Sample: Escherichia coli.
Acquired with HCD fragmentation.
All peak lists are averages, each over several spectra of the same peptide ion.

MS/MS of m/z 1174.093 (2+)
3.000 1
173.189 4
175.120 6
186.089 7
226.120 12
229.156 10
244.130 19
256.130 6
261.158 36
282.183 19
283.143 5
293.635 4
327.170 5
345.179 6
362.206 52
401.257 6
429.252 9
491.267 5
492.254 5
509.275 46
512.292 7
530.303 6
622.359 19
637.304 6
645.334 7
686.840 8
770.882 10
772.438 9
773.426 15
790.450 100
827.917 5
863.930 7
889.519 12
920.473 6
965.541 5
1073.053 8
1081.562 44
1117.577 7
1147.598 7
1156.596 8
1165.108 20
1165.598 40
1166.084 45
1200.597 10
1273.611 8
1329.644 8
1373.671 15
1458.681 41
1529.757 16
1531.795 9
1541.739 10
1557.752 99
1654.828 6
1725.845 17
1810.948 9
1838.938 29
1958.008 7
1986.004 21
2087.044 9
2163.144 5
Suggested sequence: NAPGTMMILRDEEVPALFTNK
Probability correct: 99%
Other possibilities: none close
Elemental formula: C102H167N27O32S2 | Monoisotopic mass: 2346.1712 Da | Cleavages seen: 11 of 20 | Organism: Escherichia coli
Interpreted peaks: 186.089: b2, 226.120: internal-APG, 244.130: y2-NH3, 256.130: internal-PGT, 261.158: y2, 282.183: internal-PAL, 283.143: b3, 327.170: internal-APGT, 345.179: y3-NH3, 362.206: y3, 429.252: internal-PALF, 491.267: y4-H2O, 492.254: y4-NH3, 509.275: y4, 530.303: internal-PALFT, 622.359: y5, 772.438: y7-H2O, 773.426: y7-NH3, 790.450: y7, 827.917: b15++, 889.519: y8, 1073.053: y19-NH3++, 1081.562: y19++, 1147.598: y10, 1165.108: precursor-H2O++, 1165.598: precursor-NH3++, 1166.084: precursor-NH3++ M+1, 1200.597: b11, 1329.644: b12, 1458.681: b13, 1529.757: a14, 1557.752: b14, 1725.845: b16, 1810.948: a17, 1838.938: b17, 1958.008: a18, 1986.004: b18, 2087.044: b19